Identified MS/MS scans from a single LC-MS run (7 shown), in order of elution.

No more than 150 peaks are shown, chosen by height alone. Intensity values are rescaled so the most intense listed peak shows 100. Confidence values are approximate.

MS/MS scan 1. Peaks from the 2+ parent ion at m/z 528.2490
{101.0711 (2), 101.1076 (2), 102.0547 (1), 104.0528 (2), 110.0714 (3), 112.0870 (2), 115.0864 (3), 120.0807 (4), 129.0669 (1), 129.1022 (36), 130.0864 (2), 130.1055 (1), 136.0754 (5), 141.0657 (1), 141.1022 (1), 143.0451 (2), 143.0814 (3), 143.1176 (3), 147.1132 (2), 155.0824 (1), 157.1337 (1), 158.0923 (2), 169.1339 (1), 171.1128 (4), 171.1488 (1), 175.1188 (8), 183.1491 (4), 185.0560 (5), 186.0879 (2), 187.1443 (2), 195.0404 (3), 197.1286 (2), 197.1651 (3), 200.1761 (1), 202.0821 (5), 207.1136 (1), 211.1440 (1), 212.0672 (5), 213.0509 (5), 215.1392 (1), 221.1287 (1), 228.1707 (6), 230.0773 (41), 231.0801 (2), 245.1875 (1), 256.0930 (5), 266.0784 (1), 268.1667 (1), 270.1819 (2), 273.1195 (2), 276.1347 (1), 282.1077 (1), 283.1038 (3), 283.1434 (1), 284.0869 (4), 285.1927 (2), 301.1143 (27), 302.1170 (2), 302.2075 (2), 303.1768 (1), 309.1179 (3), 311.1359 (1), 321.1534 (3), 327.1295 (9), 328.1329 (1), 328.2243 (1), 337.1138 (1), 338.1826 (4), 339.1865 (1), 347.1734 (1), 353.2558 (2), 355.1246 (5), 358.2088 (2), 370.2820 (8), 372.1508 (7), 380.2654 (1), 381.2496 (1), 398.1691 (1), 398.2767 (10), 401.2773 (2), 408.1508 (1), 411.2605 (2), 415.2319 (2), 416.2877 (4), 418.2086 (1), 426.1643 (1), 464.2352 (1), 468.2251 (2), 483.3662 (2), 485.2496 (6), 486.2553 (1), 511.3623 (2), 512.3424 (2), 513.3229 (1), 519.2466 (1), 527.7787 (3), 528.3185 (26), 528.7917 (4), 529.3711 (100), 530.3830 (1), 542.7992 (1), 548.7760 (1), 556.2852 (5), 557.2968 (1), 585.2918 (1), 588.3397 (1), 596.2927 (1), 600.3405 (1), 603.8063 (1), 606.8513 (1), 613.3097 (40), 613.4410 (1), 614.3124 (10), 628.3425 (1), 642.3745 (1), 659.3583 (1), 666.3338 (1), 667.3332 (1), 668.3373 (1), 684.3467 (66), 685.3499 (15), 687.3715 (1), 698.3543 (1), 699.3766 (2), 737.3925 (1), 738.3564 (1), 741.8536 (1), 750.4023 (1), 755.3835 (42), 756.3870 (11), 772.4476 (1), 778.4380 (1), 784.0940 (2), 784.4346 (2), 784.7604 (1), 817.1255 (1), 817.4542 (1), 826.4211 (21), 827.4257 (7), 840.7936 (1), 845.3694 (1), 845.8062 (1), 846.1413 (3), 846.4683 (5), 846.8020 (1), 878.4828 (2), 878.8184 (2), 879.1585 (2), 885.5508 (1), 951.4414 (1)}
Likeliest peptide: DNAAAGAFYR
Reliability: secure
Mods: none
Mass error: +0.2 ppm
Intensity explained: 51%
Order taken from the database: D1-N2
Annotation:
101.0711	int(AG-CO)
112.0870	imm R-NH3
115.0864	int(AA-CO)
120.0807	imm F
129.0669	int(AG)
136.0754	imm Y
143.0814	int(AA)
158.0923	y1-NH3
175.1188	y1
186.0879	int(NA)
202.0821	a2
212.0672	b2-H2O
213.0509	b2-NH3
230.0773	b2
231.0801	b2 isotope
273.1195	a3
276.1347	int(GAF)
283.1038	b3-H2O
284.0869	b3-NH3
301.1143	b3
302.1170	b3 isotope
321.1534	y2-NH3
338.1826	y2
339.1865	y2 isotope
347.1734	int(AGAF)
355.1246	b4-NH3
372.1508	b4
426.1643	b5-NH3
468.2251	y3-NH3
485.2496	y3
486.2553	y3 isotope
519.2466	parent-H2O^2
556.2852	y4
613.3097	y5
614.3124	y5 isotope
684.3467	y6
685.3499	y6 isotope
738.3564	y7-NH3
755.3835	y7
756.3870	y7 isotope
826.4211	y8
827.4257	y8 isotope

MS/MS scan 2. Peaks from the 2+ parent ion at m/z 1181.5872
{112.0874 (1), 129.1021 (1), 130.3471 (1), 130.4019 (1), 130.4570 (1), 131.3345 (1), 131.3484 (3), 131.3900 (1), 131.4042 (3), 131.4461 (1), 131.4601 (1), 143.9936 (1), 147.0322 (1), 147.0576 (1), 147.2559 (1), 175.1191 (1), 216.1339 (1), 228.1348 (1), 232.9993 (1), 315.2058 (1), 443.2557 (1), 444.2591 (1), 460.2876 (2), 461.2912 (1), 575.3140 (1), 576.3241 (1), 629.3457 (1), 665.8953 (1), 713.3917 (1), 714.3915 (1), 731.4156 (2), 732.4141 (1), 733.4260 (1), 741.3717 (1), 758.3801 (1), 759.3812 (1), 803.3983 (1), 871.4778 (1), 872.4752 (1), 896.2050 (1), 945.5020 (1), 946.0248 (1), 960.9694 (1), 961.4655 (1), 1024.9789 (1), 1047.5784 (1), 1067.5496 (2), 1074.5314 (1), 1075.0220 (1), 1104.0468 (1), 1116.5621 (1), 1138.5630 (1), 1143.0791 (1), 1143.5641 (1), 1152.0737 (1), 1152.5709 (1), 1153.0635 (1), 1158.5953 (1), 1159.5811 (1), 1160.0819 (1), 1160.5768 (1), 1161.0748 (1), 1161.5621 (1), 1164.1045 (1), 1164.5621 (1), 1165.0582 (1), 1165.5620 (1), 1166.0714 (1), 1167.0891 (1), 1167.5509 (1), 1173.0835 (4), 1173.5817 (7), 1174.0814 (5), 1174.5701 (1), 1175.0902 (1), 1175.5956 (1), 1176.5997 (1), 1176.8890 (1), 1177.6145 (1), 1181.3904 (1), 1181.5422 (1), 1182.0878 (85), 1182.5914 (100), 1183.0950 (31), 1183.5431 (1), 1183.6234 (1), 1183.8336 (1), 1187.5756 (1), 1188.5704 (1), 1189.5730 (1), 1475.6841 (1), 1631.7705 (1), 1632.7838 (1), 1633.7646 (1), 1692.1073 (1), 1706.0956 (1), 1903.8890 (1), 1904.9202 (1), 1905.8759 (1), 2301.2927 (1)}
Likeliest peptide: SKVQWEISNDEVTDRDTALR
Reliability: secure
Mods: none
Mass error: +1.6 ppm
Intensity explained: 11%
Order taken from the database: S1-K2, S8-D10, E11-D14, T17-L19
Annotation:
112.0874	imm R-NH3
175.1191	y1
216.1339	b2
315.2058	b3
443.2557	b4
460.2876	y4
461.2912	y4 isotope
575.3140	y5
629.3457	b5
713.3917	y6-H2O
714.3915	y6-NH3
731.4156	y6
732.4141	y6 isotope
758.3801	b6
759.3812	b6 isotope
871.4778	b7
1158.5953	y10-NH3
1159.5811	a10
1173.0835	parent-NH3^2
1173.5817	parent-NH3^2 isotope
1174.0814	parent-NH3^2 2nd isotope
1175.5956	y10
1176.5997	y10 isotope
1187.5756	b10
1188.5704	b10 isotope
1189.5730	b10 2nd isotope
1631.7705	b14

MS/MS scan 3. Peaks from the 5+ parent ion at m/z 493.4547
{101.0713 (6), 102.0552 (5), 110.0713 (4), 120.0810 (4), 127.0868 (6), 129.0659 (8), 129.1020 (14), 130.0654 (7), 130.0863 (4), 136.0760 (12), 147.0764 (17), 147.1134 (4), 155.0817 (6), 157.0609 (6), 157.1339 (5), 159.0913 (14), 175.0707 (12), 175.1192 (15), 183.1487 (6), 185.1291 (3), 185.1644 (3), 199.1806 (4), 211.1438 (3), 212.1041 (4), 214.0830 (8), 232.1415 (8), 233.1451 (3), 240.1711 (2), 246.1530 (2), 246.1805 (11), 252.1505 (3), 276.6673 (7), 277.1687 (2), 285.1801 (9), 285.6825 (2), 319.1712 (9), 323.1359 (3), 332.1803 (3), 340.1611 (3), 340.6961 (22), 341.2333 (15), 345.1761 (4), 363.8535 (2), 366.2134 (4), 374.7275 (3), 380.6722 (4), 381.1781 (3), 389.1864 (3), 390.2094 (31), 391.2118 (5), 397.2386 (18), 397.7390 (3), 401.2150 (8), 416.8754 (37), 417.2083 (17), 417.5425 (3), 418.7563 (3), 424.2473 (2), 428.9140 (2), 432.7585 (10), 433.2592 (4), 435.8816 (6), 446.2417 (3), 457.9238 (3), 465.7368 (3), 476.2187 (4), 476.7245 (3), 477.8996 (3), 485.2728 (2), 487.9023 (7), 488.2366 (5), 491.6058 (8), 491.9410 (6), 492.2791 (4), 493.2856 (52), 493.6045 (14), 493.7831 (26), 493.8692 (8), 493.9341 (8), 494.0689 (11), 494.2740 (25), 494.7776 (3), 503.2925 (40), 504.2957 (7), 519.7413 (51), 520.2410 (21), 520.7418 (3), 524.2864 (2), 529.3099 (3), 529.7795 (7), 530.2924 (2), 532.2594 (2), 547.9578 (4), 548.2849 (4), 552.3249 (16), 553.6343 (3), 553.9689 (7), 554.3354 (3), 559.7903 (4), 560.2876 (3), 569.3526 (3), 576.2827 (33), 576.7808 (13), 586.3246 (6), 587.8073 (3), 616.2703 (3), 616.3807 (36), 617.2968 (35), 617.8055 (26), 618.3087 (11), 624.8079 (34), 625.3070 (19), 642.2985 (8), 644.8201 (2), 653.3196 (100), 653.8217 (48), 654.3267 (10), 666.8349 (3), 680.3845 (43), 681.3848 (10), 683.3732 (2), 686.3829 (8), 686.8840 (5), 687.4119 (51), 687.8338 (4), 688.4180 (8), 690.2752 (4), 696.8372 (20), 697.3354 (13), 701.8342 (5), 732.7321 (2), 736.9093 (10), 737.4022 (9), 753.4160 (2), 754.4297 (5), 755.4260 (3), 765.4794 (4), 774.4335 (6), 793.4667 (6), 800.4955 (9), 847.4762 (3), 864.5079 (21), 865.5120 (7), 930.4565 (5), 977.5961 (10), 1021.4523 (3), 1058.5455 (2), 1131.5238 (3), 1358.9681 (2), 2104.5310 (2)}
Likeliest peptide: AQRDNGYWTSLLKDSQAKPER
Reliability: probable
Mods: none
Mass error: +2.8 ppm
Intensity explained: 9%
Order taken from the database: A1-G6, D14-A17, P19-E20
Annotation:
101.0713	imm Q
102.0552	imm E
136.0760	imm Y
159.0913	imm W
175.1192	y1
401.2150	y3
428.9140	y11^3
457.9238	y12^3
465.7368	y8^2
491.6058	y13^3
491.9410	y13^3 isotope
492.2791	y13^3 2nd isotope
529.3099	y4
529.7795	y9^2
553.6343	y14^3
586.3246	y10^2
642.2985	b6
686.3829	y12^2
686.8840	y12^2 isotope
736.9093	y13^2
930.4565	y8
Probable co-eluting peptide: RIAPNQLAIIASGR/3 at m/z 493.96, with y2 232.1415, y3 319.1712, y4 390.2094, y5 503.2925, b5 552.3249, y6 616.3807, b6 680.3845, y7 687.4119, b7 793.4667, y8 800.4955, b8 864.5079, b9 977.5961

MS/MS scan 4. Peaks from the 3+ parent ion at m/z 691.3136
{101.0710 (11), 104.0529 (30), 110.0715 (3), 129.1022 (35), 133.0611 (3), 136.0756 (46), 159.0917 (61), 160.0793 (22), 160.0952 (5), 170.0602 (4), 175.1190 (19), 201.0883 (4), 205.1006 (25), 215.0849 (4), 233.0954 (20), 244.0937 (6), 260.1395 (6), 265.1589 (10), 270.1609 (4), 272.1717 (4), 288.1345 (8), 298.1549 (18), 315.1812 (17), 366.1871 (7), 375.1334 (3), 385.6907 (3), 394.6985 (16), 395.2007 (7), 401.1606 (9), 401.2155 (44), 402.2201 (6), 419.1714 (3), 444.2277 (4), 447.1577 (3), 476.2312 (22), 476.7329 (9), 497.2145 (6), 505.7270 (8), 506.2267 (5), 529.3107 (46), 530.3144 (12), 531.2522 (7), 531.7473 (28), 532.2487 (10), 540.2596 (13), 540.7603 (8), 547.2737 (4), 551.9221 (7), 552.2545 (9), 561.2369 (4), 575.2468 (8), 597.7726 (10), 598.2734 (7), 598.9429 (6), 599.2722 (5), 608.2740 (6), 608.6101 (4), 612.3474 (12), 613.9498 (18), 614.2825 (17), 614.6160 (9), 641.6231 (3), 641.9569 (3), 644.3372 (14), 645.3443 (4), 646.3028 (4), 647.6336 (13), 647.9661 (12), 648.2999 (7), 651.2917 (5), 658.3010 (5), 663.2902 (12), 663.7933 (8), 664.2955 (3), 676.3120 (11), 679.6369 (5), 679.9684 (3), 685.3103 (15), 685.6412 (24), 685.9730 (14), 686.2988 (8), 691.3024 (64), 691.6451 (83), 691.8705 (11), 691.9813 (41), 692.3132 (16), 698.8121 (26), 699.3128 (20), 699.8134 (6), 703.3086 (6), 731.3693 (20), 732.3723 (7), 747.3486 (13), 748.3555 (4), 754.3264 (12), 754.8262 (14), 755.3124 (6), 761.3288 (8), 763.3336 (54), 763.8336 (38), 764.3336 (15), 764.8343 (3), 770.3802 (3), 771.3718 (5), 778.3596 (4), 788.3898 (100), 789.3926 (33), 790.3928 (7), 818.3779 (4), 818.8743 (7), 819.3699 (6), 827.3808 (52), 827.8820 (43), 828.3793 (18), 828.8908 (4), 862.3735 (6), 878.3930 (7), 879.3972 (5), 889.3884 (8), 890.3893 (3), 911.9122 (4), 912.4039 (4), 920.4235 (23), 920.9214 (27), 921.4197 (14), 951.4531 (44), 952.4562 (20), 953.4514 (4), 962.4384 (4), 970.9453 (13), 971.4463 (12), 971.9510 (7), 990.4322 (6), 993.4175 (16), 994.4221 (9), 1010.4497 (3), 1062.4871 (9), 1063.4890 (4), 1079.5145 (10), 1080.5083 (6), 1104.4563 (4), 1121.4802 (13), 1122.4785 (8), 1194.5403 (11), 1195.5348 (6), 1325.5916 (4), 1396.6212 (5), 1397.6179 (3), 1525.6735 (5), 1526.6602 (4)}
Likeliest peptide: MTWKEAMDQYGSDKPER
Reliability: secure
Mods: none
Mass error: +2.4 ppm
Intensity explained: 78%
Order taken from the database: P15-E16
Annotation:
101.0710	imm Q
104.0529	imm M
136.0756	imm Y
159.0917	imm W
160.0952	imm W isotope
175.1190	y1
201.0883	int(EA)
205.1006	a2
215.0849	b2-H2O
233.0954	b2
244.0937	int(DQ)
260.1395	int(TW-CO)
265.1589	y4^2
288.1345	int(TW)
315.1812	int(WK)
366.1871	y6^2
375.1334	int(MDQ)
385.6907	y7-H2O^2
394.6985	y7^2
395.2007	y7^2 isotope
401.1606	b3-H2O
401.2155	y3
402.2201	y3 isotope
419.1714	b3
444.2277	int(WKE)
447.1577	int(EAMD)
476.2312	y8^2
476.7329	y8^2 isotope
497.2145	b8^2
529.3107	y4
530.3144	y4 isotope
531.2522	y9-H2O^2
531.7473	y9-NH3^2
532.2487	y9-NH3^2 isotope
540.2596	y9^2
540.7603	y9^2 isotope
547.2737	b4
551.9221	y14^3
552.2545	y14^3 isotope
561.2369	b9^2
597.7726	y10^2
598.2734	y10^2 isotope
613.9498	y15^3
614.2825	y15^3 isotope
614.6160	y15^3 2nd isotope
644.3372	y5
645.3443	y5 isotope
647.6336	y16^3
647.9661	y16^3 isotope
648.2999	y16^3 2nd isotope
658.3010	b5-H2O
663.2902	y11^2
663.7933	y11^2 isotope
664.2955	y11^2 2nd isotope
676.3120	b5
685.3103	parent-H2O^3
685.6412	parent-NH3^3
685.9730	parent-NH3^3 isotope
698.8121	y12^2
699.3128	y12^2 isotope
699.8134	y12^2 2nd isotope
731.3693	y6
732.3723	y6 isotope
747.3486	b6
748.3555	b6 isotope
754.3264	y13-H2O^2
754.8262	y13-NH3^2
763.3336	y13^2
763.8336	y13^2 isotope
764.3336	y13^2 2nd isotope
764.8343	y13^2 3rd isotope
770.3802	y7-H2O
771.3718	y7-NH3
788.3898	y7
789.3926	y7 isotope
790.3928	y7 2nd isotope
818.3779	y14-H2O^2
818.8743	y14-NH3^2
819.3699	y14-NH3^2 isotope
827.3808	y14^2
827.8820	y14^2 isotope
828.3793	y14^2 2nd isotope
878.3930	b7
879.3972	b7 isotope
911.9122	y15-NH3^2
920.4235	y15^2
920.9214	y15^2 isotope
921.4197	y15^2 2nd isotope
951.4531	y8
952.4562	y8 isotope
953.4514	y8 2nd isotope
962.4384	y16-NH3^2
970.9453	y16^2
971.4463	y16^2 isotope
971.9510	y16^2 2nd isotope
993.4175	b8
994.4221	b8 isotope
1062.4871	y9-NH3
1063.4890	y9-NH3 isotope
1079.5145	y9
1080.5083	y9 isotope
1104.4563	b9-NH3
1121.4802	b9
1122.4785	b9 isotope
1194.5403	y10
1195.5348	y10 isotope
1325.5916	y11
1396.6212	y12
1397.6179	y12 isotope
1525.6735	y13

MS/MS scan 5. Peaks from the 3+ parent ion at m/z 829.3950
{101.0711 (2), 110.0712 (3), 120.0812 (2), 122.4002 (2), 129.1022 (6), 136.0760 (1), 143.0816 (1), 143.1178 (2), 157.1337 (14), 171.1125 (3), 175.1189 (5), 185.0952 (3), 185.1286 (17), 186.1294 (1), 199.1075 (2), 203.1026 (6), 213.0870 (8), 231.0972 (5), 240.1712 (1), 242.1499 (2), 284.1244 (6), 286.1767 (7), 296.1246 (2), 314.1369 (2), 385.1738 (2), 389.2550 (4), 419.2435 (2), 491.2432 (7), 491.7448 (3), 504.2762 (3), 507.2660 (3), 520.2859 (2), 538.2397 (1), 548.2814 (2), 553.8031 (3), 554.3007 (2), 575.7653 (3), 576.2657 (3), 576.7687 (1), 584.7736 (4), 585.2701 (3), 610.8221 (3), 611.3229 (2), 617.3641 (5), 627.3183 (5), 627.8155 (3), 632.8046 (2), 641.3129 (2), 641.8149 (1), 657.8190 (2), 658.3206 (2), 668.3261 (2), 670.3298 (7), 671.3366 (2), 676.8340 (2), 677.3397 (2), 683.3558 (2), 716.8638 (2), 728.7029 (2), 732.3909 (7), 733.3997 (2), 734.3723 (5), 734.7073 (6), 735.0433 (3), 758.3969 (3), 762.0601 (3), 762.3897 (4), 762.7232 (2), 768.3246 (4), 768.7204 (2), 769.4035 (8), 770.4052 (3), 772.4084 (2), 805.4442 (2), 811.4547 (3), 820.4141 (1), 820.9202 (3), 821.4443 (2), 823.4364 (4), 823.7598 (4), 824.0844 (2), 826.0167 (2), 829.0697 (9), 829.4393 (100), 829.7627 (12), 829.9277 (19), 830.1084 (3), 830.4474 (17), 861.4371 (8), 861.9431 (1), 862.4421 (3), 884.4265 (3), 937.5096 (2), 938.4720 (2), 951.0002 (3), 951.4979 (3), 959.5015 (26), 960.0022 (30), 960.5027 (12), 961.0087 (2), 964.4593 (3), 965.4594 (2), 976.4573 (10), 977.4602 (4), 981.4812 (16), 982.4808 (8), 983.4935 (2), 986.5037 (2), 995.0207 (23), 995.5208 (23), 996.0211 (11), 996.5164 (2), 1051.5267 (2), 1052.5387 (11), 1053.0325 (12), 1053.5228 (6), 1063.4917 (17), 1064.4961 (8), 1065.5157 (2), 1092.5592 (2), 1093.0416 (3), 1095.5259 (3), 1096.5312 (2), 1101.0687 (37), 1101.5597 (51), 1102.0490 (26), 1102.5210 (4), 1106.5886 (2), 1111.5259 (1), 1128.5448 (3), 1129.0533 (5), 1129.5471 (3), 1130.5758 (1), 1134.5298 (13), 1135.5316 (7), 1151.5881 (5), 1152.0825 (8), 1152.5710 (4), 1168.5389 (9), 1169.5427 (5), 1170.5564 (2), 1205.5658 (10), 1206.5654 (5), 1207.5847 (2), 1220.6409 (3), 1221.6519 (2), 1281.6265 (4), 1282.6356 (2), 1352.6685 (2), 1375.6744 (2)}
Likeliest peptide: TEGNTQHPVFGIAASDEDLDTIR
Reliability: probable
Mods: none
Mass error: -3.6 ppm
Intensity explained: 23%
Order taken from the database: T1-E2, G3-H7, P8-V9, T21-I22
Annotation:
101.0711	imm Q
110.0712	imm H
120.0812	imm F
175.1189	y1
203.1026	a2
213.0870	b2-H2O
231.0972	b2
242.1499	int(GIA)
389.2550	y3
504.2762	y4
575.7653	b11-H2O^2
576.2657	b11-NH3^2
576.7687	b11-NH3^2 isotope
584.7736	b11^2
585.2701	b11^2 isotope
617.3641	y5
632.8046	b12-NH3^2
641.3129	b12^2
641.8149	b12^2 isotope
668.3261	b13-NH3^2
676.8340	b13^2
677.3397	b13^2 isotope
732.3909	y6
733.3997	y6 isotope
768.3246	b7
861.4371	y7
862.4421	y7 isotope
964.4593	b9
965.4594	b9 isotope
976.4573	y8
977.4602	y8 isotope
1063.4917	y9
1064.4961	y9 isotope
1111.5259	b10
1128.5448	y21^2
1129.0533	y21^2 isotope
1129.5471	y21^2 2nd isotope
1134.5298	y10
1135.5316	y10 isotope
1168.5389	b11
1169.5427	b11 isotope
1170.5564	b11 2nd isotope
1205.5658	y11
1206.5654	y11 isotope
1281.6265	b12
1282.6356	b12 isotope
1352.6685	b13
1375.6744	y13
Probable co-eluting peptide: ALTPDAPVLRGTAQNPDVYFQGR/3 at m/z 829.44, with b2 185.1286, b3 286.1767, y4 507.2660, y5 670.3298, y6 769.4035, y7 884.4265, y8 981.4812, y9 1095.5259

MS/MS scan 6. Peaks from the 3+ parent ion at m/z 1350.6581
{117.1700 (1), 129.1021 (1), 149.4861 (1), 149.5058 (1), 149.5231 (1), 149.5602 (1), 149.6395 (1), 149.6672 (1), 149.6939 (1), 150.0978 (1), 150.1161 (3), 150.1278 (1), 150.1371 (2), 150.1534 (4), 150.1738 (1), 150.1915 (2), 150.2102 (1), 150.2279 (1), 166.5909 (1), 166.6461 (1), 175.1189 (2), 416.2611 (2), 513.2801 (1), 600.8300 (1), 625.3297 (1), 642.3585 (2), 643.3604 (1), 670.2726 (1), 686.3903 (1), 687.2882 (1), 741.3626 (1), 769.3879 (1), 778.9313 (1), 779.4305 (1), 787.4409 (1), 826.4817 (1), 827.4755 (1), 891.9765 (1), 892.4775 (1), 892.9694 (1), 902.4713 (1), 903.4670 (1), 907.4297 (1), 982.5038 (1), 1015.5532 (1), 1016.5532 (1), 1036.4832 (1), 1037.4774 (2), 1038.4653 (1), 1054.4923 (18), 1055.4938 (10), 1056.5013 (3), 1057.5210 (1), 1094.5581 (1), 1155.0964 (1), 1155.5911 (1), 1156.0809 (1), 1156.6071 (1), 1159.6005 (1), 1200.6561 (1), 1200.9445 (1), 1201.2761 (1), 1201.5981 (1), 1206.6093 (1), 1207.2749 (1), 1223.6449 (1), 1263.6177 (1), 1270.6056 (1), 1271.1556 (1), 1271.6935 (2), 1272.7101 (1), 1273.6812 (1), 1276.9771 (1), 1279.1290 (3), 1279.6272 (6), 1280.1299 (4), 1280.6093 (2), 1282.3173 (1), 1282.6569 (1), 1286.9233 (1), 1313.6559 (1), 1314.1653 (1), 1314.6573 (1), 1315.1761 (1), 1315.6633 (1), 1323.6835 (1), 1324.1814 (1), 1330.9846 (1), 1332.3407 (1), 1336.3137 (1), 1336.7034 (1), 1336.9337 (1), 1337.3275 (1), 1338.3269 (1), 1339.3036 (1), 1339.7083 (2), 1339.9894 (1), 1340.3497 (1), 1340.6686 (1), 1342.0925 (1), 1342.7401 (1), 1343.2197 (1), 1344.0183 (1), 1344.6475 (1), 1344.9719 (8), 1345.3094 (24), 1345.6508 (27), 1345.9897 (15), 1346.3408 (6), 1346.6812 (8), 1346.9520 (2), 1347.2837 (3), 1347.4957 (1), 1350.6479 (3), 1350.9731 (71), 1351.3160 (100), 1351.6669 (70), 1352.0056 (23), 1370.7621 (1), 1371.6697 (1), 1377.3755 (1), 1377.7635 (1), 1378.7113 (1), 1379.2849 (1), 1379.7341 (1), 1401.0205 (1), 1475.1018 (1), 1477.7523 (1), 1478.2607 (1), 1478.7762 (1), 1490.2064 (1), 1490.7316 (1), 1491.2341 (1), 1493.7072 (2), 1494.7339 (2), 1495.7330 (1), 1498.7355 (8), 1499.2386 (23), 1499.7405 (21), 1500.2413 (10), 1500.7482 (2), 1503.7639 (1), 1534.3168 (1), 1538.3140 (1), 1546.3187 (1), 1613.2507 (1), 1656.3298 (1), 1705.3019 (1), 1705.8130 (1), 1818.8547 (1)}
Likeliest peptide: QRVENNPTDPQTRFELGQALFDCGNYTEAIPELQR
Reliability: probable
Mods: none
Mass error: +4.6 ppm
Intensity explained: 35%
Order taken from the database: Q1-E4, P7-D9, P10-D22, C23-E28, A29-I30, P31-E32, L33-Q34
Annotation:
175.1189	y1
416.2611	y3
513.2801	b4
625.3297	y5-NH3
642.3585	y5
643.3604	y5 isotope
741.3626	b6
826.4817	y7
1036.4832	b9-H2O
1037.4774	b9-NH3
1054.4923	b9
1055.4938	b9 isotope
1056.5013	b9 2nd isotope
1270.6056	b22-NH3^2
1279.1290	b22^2
1279.6272	b22^2 isotope
1280.1299	b22^2 2nd isotope
1344.6475	parent-H2O^3
1344.9719	parent-NH3^3
1345.3094	parent-NH3^3 isotope
1345.6508	parent-NH3^3 2nd isotope
1345.9897	parent-NH3^3 3rd isotope
1350.6479	parent^3
1490.2064	y26-NH3^2
1493.7072	y13
1498.7355	y26^2
1499.2386	y26^2 isotope
1499.7405	y26^2 2nd isotope
1500.2413	y26^2 3rd isotope

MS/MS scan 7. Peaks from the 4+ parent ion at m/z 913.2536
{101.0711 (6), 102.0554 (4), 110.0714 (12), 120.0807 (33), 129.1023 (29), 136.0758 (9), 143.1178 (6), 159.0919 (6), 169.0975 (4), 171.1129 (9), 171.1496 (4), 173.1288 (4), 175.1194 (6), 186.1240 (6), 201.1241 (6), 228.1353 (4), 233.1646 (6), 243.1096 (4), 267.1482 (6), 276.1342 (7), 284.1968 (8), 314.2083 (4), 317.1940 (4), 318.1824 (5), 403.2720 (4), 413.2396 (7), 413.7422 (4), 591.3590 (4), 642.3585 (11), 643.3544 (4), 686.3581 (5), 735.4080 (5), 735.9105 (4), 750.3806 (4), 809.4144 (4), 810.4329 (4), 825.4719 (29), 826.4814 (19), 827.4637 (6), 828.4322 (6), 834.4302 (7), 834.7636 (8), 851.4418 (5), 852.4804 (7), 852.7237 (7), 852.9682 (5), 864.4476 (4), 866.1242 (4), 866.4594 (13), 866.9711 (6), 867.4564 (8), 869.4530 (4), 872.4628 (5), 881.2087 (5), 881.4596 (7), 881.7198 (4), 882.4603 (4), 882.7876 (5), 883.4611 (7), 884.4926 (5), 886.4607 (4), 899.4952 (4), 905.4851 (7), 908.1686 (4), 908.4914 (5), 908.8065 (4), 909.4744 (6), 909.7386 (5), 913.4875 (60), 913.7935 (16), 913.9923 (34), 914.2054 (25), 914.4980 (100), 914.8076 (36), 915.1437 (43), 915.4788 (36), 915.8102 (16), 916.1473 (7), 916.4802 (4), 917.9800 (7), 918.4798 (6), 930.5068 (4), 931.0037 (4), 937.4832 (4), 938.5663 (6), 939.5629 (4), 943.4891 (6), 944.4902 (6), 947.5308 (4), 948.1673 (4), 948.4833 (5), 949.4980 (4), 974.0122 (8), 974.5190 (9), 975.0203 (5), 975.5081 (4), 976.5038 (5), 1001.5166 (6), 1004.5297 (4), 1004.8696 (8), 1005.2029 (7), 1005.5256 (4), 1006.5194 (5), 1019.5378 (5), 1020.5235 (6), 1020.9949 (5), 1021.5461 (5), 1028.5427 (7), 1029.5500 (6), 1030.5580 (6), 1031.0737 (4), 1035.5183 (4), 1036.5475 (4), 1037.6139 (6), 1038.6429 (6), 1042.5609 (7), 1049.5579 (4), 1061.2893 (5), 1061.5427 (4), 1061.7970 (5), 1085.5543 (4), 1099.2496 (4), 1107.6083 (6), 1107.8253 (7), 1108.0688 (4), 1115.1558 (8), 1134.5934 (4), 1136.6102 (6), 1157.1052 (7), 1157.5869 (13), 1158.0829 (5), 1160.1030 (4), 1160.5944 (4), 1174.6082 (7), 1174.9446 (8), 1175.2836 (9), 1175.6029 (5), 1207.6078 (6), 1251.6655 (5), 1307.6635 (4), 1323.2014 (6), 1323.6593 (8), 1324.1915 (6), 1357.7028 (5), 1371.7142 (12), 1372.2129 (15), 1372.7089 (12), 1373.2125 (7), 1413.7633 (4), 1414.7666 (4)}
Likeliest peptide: GKADYAFLLHDLYHLKPDGIMTIVLPHGVLFR
Reliability: probable
Mods: none
Mass error: +5.7 ppm
Intensity explained: 14%
Order taken from the database: G1-K2, A3-K16, P17-D18, G19-I20, M21-I23, P26-H27, G28-F31
Annotation:
110.0714	imm H
120.0807	b3-H2O^2
136.0758	imm Y
169.0975	b2-NH3
175.1194	y1
186.1240	b2
314.2083	int(TIV)
413.2396	y7^2
413.7422	y7^2 isotope
591.3590	y5
825.4719	y7
826.4814	y7 isotope
866.9711	y30^4
938.5663	y8
939.5629	y8 isotope
943.4891	b16^2
1037.6139	y9
1049.5579	b18^2
1134.5934	b20^2

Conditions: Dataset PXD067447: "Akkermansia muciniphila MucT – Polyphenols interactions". In terms of species, the sample is from Akkermansia muciniphila ATCC BAA-835. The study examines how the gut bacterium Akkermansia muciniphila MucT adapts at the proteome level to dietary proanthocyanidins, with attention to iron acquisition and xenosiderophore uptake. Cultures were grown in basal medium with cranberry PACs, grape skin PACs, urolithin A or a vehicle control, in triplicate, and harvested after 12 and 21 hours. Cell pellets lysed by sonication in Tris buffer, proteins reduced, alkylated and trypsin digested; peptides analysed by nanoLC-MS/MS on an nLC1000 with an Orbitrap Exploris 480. Recorded for this sample: strain: MucT (ATCC BAA-835); material: cells; medium: basal medium; treatment: vehicle control; time: 12 h. Digestion enzyme: trypsin. Instrument and fragmentation method: Orbitrap Exploris 480, HCD.